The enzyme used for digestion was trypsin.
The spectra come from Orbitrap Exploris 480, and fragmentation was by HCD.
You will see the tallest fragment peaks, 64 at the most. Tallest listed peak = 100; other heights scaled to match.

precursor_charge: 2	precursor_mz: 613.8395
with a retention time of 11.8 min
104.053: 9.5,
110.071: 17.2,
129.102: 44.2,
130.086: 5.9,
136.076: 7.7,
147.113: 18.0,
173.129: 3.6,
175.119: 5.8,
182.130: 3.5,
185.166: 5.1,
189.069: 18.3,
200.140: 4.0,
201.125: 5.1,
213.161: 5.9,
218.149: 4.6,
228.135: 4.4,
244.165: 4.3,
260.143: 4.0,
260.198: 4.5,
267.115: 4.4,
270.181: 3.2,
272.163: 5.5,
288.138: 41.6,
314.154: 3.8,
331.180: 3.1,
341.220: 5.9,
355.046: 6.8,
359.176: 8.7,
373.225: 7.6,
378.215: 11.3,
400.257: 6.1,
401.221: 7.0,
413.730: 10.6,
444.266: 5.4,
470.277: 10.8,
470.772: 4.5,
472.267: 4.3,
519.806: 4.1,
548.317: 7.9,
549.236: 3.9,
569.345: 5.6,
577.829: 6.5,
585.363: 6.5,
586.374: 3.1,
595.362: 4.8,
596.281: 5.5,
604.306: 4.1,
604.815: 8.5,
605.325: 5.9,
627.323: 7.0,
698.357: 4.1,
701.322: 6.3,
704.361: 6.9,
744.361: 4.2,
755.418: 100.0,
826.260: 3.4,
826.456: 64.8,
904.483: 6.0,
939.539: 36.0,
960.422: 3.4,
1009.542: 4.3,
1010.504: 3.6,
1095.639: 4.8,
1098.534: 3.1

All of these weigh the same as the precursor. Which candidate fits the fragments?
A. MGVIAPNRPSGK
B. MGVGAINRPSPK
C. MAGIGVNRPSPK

The answer is A. Ion matches (b and y): 14 for A, 9 for B and 4 for C.

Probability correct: 0.99
Matched peaks: 147.113 is y1, 755.418 is y7, 378.215 is y7 2+, 826.456 is y8, 413.730 is y8 2+, 939.539 is y9, 470.277 is y9 2+, 519.806 is y10 2+, 1095.639 is y11, 548.317 is y11 2+, 189.069 is b2, 288.138 is b3, 401.221 is b4, 472.267 is b5, 129.102 is y1-H2O, 130.086 is y1-NH3, 260.143 is a3, 373.225 is a4, 444.266 is a5, 605.325 is p-NH3 2+, 185.166 is internal VI-CO, 213.161 is internal VI, 270.181 is internal GVI, 341.220 is internal GVIA, 104.053 is immonium M